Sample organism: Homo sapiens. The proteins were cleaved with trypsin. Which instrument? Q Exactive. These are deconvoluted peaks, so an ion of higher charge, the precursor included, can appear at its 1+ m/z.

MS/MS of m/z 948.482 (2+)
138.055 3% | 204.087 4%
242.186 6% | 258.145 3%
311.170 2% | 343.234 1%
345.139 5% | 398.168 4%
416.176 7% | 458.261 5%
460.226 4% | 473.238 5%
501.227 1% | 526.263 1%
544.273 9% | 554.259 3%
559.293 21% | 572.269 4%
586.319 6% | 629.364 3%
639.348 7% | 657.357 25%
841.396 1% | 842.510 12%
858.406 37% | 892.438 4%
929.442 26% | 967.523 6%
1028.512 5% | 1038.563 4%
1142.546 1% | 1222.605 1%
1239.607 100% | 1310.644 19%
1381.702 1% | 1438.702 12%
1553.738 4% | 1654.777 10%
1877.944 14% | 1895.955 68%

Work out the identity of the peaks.
y6 (460.226), y7 (559.293), y10 (858.406), y11 (929.442), y12 (1028.512), y13 (1142.546), y14 (1239.607), y15 (1310.644), y17 (1438.702), y18 (1553.738), y19 (1654.777), b2 (242.186), b3 (343.234), b4 (458.261), b6 (586.319), b7 (657.357), b10 (967.523), b11 (1038.563), b7-H2O (639.348), a7 (629.364), p (1895.955), internal PNV (311.170), internal TDGA (345.139)

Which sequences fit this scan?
{"IKTDGAAPNVAPSDVGGGGGR": "99%"}

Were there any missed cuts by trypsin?
1 altogether: after K2.